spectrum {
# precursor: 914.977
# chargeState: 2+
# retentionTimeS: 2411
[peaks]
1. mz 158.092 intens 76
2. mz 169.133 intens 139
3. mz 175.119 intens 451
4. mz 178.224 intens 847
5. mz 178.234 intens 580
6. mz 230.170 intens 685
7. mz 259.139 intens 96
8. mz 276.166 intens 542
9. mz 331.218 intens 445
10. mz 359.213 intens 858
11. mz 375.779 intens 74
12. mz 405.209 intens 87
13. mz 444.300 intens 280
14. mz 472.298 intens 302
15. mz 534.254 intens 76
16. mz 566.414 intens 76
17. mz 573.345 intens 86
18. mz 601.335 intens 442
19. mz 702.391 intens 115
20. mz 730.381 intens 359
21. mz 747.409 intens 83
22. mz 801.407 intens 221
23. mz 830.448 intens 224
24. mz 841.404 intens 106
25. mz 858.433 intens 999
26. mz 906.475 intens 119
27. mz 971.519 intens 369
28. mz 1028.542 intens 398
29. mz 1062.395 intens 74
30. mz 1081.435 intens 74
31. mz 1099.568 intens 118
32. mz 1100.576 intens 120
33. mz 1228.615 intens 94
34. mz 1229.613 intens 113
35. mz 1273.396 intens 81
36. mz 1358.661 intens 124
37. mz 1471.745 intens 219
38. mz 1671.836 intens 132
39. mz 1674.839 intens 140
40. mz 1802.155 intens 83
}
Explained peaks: 858.43 is b5, 359.21 is b1, 230.17 is tag ion, 276.17 is y2, 175.12 is y1, 331.22 is a1, 601.34 is b3, 1028.54 is b7, 971.52 is b6, 730.38 is b4, 472.30 is b2, 444.30 is a2, 830.45 is a5, 801.41 is y7, 1100.58 is y10+i, 906.48 is p-NH3²⁺, 1099.57 is y10, 1229.61 is y11+i, 841.40 is b5-NH3, 259.14 is y2-NH3, 1228.62 is y11, 405.21 is y3, 573.35 is a3, 534.25 is y4, 158.09 is y1-NH3
Hits:
- [TMT6plex]-ELEEQLGPVAEETR | 0.99
Modifications: a TMT 6/10/11-plex tag on the N-terminus
Formula: C75[13C]4H130N19[15N]O29
Monoisotopic mass: 1827.9417 Da
Intensity explained: 73%
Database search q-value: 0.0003
Order taken from the database: P8-A10

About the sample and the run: Organism of origin: Rattus norvegicus. The digestion used trypsin. The fragmentation method was HCD, and the measurements were made on Q Exactive.